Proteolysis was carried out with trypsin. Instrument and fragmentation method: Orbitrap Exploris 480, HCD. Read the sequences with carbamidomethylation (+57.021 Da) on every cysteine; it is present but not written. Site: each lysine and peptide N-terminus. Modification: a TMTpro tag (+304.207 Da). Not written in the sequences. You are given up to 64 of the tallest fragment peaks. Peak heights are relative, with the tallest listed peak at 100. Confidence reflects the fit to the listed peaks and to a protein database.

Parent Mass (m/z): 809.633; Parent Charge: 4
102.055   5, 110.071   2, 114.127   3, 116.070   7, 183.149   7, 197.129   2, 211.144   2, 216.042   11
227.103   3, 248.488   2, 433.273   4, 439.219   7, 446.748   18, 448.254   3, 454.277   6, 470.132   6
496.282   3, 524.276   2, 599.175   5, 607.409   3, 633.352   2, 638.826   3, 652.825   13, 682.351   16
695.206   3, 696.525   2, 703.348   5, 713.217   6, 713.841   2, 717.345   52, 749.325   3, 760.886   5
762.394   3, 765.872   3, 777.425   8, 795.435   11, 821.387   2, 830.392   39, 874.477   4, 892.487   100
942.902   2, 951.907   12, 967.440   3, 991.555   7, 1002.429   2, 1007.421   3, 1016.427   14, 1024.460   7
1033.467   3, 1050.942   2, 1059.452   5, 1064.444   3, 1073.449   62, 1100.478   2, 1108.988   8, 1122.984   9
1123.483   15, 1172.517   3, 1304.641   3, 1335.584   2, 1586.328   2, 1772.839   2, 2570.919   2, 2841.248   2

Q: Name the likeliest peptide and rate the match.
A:
1. QAEEERQEEPEY[Phospho]ENVVPISRPPEP (confident, 99%)

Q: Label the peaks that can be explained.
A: 892.487 is y8; 1073.449 is b14++; 717.345 is b9++; 830.392 is b11++; 446.748 is y8++; 682.351 is y6; 1123.483 is b15++ isotope; 1016.427 is b13++; 652.825 is b8++; 951.907 is b12++; 216.042 is imm. Y(ph); 795.435 is y7; 1122.984 is b15++; 777.425 is y7-H2O; 991.555 is y9; 183.149 is internal PI-CO; 439.219 is y4; 116.070 is y1; 470.132 is internal PEY[Phospho]; 713.217 is internal PEY[Phospho]EN; 454.277 is internal PISR; 102.055 is imm. E; 599.175 is internal EPEY[Phospho]; 433.273 is b1; 874.477 is y8-H2O; 227.103 is y2-H2O; 762.394 is b4; 1304.641 is b8; 765.872 is b10++; 1172.517 is b16++; 1007.421 is b13-H2O++; 1064.444 is b14-H2O++; 496.282 is y9++; 211.144 is internal PI; 524.276 is b6++; 942.902 is b12-H2O++; 821.387 is b11-H2O++; 197.129 is internal VP; 633.352 is b3

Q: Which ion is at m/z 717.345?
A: The m/z 717.345 peak is b9++, meaning the first 9 residues (QAEEERQEE), charge 2+.